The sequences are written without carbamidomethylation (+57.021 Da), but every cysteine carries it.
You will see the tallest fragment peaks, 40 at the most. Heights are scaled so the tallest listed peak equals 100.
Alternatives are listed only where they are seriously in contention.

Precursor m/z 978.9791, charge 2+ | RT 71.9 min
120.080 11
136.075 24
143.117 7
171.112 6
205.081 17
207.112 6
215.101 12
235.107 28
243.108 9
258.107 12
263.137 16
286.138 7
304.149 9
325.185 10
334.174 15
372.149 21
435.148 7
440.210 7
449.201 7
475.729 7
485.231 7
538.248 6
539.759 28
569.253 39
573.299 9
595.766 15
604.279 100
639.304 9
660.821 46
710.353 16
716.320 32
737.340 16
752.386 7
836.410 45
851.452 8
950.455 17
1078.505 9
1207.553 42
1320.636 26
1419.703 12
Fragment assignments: y2 +DA at 205.081; y3 +V at 304.149; y5 +YA at 538.248; b3 +NPI at 325.185; b4 +D at 440.210; b5 +E at 569.253; b7 +PA at 737.340; b8 +V at 836.410; b9 +N at 950.455; b10 +Q at 1078.505; b11 +E at 1207.553; b12 +L at 1320.636; b13 +V at 1419.703; y3-18 at 286.138; int. VYA at 334.174; int. NQE at 372.149; int. YAVD at 449.201; int. NQEL at 485.231; int. PAVNQE at 639.304; Y immonium at 136.075
Best match: NPIDEPAVNQELVYAVDA, probability 0.99
Modifications: none | Molecular formula: C86H133N21O31 | Monoisotopic mass: 1955.9476 Da | Share of listed intensity explained: 47% | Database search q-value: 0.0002 | Precursor neutral mass: 1955.944 Da | Cleavage: one end was not made by the enzyme | Order not fixed by the main ion series: N1-I3, P6-A7, Y14-A15, D17-A18

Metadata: The sample was obtained from Actinia fragacea. Experimental condition: extract: SDT buffer protein extract, trypsin digest. Digestion enzyme: trypsin. Mass spectrometer: Q Exactive HF.